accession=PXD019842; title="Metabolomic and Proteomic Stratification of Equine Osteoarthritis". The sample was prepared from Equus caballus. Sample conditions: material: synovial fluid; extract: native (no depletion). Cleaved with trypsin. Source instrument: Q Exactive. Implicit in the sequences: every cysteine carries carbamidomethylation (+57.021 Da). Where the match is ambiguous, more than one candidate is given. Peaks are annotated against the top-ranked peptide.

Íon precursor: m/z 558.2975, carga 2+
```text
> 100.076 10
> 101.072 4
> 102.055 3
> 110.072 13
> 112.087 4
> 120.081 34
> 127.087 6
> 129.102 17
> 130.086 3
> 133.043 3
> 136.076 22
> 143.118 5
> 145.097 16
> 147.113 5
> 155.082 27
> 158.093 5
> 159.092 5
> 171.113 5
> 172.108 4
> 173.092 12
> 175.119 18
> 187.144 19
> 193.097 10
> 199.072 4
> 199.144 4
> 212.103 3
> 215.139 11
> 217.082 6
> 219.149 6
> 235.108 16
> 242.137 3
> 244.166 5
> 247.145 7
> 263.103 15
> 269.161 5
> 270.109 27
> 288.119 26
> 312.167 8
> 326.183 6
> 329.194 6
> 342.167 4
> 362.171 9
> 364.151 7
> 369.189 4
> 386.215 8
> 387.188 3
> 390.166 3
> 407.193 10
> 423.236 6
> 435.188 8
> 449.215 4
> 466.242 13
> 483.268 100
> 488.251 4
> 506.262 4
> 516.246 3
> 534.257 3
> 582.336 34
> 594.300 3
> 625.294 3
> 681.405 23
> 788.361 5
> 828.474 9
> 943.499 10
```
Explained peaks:
y1	175.119
y3	329.194
y4	386.215
y5	483.268
y5^2+	242.137
y6	582.336
y7	681.405
y8	828.474
y9	943.499
b2	173.092
b3	288.119
b4	435.188
b5	534.257
y1-NH3	158.093
y3-NH3	312.167
y4-NH3	369.189
y5-NH3	466.242
b2-H2O	155.082
b3-H2O	270.109
b5-H2O	516.246
a2	145.097
a4	407.193
a5	506.262
internal TD-H2O	199.072
internal VV	199.144
internal GPG	212.103
internal TD	217.082
internal FV-CO	219.149
internal DF-CO	235.108
internal FV	247.145
internal DF	263.103
internal DFV	362.171
internal TDF	364.151
imm. R-NH3	112.087
imm. F	120.081
Rank 1: ATDFVVPGPGR
Estimated probability: 0.99
Chemical formula: C50H78N14O15
Error: +3.0 ppm
Taxon: Equus caballus
Observed mass: 1114.580 Da
Order taken from the database: A1-T2, P9-G10